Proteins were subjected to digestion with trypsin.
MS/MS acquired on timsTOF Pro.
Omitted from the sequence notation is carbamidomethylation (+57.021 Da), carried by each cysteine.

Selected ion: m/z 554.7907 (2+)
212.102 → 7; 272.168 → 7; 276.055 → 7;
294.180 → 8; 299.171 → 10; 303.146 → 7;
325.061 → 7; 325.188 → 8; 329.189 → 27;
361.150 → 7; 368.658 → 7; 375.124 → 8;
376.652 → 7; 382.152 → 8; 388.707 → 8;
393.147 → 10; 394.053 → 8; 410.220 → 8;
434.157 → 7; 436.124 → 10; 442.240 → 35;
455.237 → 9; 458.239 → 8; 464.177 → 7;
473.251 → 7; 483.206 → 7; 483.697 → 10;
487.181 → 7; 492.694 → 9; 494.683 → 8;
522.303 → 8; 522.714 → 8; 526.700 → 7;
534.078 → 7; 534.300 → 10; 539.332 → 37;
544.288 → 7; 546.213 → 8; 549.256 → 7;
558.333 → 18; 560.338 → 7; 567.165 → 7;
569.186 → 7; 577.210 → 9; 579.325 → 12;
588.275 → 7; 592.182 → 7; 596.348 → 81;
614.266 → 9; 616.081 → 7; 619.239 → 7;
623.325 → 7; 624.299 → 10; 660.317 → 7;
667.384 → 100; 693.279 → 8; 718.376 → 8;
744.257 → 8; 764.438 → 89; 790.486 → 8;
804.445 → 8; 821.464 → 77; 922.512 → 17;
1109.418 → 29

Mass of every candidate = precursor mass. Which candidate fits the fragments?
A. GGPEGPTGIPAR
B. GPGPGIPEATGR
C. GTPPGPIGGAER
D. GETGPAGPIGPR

D = GETGPAGPIGPR.

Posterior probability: 0.99
Peak identities: y2 +PR = 272.168, y3 +G = 329.189, y5 +PI = 539.332, y6 +G = 596.348, y7 +A = 667.384, y8 +P = 764.438, y9 +G = 821.464, y10 +T = 922.512, y5-NH3 = 522.303, y6-NH3 = 579.325, y9-NH3 = 804.445, int GPIG = 325.188